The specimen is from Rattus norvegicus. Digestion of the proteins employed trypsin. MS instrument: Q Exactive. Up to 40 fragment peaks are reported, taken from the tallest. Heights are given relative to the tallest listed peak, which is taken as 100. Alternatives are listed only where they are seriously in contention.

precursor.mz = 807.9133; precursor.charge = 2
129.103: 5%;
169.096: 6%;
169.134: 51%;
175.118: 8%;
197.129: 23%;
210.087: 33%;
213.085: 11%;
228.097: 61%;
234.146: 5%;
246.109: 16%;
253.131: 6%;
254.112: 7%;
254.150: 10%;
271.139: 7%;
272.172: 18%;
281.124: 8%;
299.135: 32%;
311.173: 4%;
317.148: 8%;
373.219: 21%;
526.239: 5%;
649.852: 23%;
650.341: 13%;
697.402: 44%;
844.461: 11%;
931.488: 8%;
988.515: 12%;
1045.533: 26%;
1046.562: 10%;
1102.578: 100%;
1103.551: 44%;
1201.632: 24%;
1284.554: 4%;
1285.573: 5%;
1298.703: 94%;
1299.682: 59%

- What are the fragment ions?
  169.096 int. AP, 169.134 int. PV-CO, 175.118 y1+, 197.129 int. PV, 228.097 b3-H2O+, 246.109 b3+, 254.150 int. PVG, 271.139 int. VGGG, 272.172 y2+, 299.135 b4-H2O+, 311.173 int. PVGG, 317.148 b4+, 373.219 y3+, 649.852 y13++, 697.402 y6+, 844.461 y7+, 931.488 y8+, 988.515 y9+, 1045.533 y10+, 1102.578 y11+, 1201.632 y12+, 1298.703 y13+

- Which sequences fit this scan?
  #1 GSTAPVGGGSFPNITPR - very strong, 99%

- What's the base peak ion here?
  The m/z 1102.578 peak is y11+, meaning the last 11 residues (GGGSFPNITPR), charge 1+.